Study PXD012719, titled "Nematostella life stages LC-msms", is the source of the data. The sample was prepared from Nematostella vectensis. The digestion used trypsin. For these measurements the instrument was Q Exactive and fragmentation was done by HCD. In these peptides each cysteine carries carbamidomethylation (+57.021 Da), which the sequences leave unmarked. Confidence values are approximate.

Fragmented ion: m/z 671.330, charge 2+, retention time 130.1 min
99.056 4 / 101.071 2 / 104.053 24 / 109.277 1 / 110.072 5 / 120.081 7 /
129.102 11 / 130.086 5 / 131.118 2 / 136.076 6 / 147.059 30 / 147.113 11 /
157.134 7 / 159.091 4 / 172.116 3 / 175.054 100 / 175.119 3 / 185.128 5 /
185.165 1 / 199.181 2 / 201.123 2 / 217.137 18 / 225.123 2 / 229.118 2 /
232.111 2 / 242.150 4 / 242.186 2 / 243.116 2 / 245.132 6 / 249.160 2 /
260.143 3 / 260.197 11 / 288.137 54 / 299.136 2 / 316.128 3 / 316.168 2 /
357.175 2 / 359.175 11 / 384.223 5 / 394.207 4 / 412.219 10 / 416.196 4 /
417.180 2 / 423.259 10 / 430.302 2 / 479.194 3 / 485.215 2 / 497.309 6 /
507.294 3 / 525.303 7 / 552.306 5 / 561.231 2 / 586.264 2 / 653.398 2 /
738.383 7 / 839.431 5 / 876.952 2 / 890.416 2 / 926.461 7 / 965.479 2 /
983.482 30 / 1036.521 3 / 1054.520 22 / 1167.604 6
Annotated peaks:
y1+ +K 147.11
y2+ +L 260.20
y3+ +Y 423.26
y4+ +E 552.31
y5+ +W 738.38
y6+ +T 839.43
y7+ +S 926.46
y8+ +G 983.48
y9+ +A 1054.52
y10+ +L 1167.60
b1+ +[+43.0058]-M 175.05
b2+ +L 288.14
b3+ +A 359.18
b4+ +G 416.20
y1-H2O+ 129.10
y1-NH3+ 130.09
y2-H2O+ 242.19
y8-H2O+ 965.48
b5-H2O+ 485.22
b6-H2O+ 586.26
a1+ 147.06
a2+ 260.14
internal-LA-CO 157.13
internal-LA 185.13
internal-LAG 242.15
internal-WE 316.13
internal-WEY 479.19
Imm-M 104.05
Imm-Y 136.08
Imm-W 159.09
Candidate: [+43.0058]-MLAGSTWEYLK
Estimated probability: 90%
Alternative assignments: none
Modified residues: carbamylation on the N-terminus
Chemical formula: C61H92N14O18S
Intensity explained: 77%
Bonds covered: 10 of 10
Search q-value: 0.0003
Source protein: ADF-H domain-containing protein (NEMVEDRAFT_v1g236760, A7RYS8)
Position in protein: 117-127
Protein's organism: Nematostella vectensis
Measured neutral mass: 1340.645 Da